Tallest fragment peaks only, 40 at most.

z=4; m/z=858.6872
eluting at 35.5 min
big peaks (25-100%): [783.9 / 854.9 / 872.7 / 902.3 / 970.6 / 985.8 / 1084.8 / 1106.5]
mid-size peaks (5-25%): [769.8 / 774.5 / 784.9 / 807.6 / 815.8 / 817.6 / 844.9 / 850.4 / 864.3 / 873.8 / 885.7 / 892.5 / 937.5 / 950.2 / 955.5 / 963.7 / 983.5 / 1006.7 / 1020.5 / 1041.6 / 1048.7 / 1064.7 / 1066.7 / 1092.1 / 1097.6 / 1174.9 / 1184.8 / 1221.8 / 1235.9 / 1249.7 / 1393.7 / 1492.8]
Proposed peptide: DALADHGVALTNASGVHGPNIAEHVLGSMITHAR (0.99)
Modified residues: none
Monoisotopic mass: 3430.7164 Da
Backbone bonds with an ion: 15 of 33
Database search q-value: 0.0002
Precursor neutral mass: 3430.720 Da
Annotation: 872.7 (y8); 985.8 (y9); 1084.8 (y10); 1221.8 (y11); 902.3 (y17^2); 970.6 (y18^2); 1020.5 (y19^2); 1048.7 (y20^2); 1092.1 (y21^2); 1184.8 (y23^2); 937.5 (y28^3); 850.4 (b9); 963.7 (b10); 1064.7 (b11); 1249.7 (b13); 1393.7 (b15); 1492.8 (b16); 892.5 (b19^2); 1041.6 (b22^2); 1174.9 (b24^2); 1066.7 (y10-H2O); 815.8 (b17^2 or y7); 1106.5 (b23^2 or y33^3); 873.8 (y8+i)

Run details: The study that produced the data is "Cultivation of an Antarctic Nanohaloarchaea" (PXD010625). Recorded for this sample: run type: fraction series; organism: Candidatus Nanohaloarchaeum antarcticus with Halorubrum lacusprofundi (enrichment co-culture); material: cells (whole cell protein extract); extract: SDS-PAGE gel slice, in-gel trypsin digest; fraction: gel slice below 52 kDa. Cleavage enzyme: trypsin. Measured on Orbitrap Fusion Lumos. Expect fragment mass errors of up to 0.5 m/z.